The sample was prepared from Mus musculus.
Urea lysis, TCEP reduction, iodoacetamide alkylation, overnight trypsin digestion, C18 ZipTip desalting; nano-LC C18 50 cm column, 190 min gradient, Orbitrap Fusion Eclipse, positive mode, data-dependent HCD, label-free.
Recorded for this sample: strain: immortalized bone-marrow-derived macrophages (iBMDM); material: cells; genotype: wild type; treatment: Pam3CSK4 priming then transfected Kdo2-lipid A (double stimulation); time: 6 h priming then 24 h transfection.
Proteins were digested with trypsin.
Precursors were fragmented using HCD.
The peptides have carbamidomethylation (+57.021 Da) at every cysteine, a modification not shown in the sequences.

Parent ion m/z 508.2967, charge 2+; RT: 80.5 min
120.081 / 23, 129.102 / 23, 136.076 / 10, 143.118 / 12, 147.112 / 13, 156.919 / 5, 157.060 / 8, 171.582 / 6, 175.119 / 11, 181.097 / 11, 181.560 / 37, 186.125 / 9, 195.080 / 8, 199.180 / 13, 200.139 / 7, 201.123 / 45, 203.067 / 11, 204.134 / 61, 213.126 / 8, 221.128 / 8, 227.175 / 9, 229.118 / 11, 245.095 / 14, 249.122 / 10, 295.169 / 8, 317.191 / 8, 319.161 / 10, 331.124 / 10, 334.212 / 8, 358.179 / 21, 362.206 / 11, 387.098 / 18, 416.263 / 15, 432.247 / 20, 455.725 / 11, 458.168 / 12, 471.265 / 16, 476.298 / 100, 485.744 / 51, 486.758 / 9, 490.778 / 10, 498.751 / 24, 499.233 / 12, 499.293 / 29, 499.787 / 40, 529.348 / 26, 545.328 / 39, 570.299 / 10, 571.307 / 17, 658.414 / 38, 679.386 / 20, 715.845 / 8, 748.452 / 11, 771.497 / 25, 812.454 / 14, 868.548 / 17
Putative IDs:
- M(ox)PLLLIDGK (prob. 99%)
Mods: oxidation on M1 | Monoisotopic mass: 1014.5784 Da | Intensity explained: 48% | Bond coverage: 8 of 8 | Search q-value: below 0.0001 | Organism: Mus musculus
Ions assigned: y1-H2O 129.102 | y1 147.112 | b2-CH4SO 181.097 | y2-H2O 186.125 | y2 204.134 | b2 245.095 | y3 319.161 | b3 358.179 | y4 432.247 | b4 471.265 | precursor-CH4SO^2+ 476.298 | precursor-H2O^2+ 499.293 | precursor-NH3^2+ 499.787 | y5 545.328 | y6 658.414 | y7 771.497 | b7 812.454 | y8 868.548